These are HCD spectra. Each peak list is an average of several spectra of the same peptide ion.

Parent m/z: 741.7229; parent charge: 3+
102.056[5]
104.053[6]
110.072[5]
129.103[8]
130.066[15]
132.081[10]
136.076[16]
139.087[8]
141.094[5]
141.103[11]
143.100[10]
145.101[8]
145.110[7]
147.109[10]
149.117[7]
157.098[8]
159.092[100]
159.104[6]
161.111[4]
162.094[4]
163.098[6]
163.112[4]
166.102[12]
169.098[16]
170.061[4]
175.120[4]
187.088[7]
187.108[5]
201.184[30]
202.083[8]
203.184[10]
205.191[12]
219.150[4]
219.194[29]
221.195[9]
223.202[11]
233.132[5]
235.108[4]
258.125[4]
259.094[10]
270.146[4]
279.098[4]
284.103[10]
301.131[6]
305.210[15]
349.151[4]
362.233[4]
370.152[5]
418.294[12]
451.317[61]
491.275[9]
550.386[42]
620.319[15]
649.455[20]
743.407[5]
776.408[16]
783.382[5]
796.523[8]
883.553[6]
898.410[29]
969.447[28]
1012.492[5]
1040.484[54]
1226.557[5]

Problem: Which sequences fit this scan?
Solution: (+304.21)-GEEYDAAWNSFVVK(+304.21), firm

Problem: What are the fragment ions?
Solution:
102.06: Imm-E
136.08: Imm-Y
159.09: Imm-W
202.08: int(NS)
235.11: int(SF)
258.13: int(AW)
259.09: int(EE)
279.10: int(YD)
301.13: int(WN)
305.21: whole tag
349.15: int(NSF)
362.23: b1
451.32: y1
491.28: b2
550.39: y2
620.32: b3
649.46: y3
783.38: b4
796.52: y4
883.55: y5
898.41: b5
969.45: b6
1012.49: a7
1040.48: b7
1226.56: b8

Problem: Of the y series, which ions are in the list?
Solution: y1, y2, y3, y4 and y5.

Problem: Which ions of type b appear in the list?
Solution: b1, b2, b3, b4, b5, b6, b7 and b8.

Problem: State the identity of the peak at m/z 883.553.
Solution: At m/z 883.553: y5, corresponding to the last 5 residues (SFVVK), charge 1+.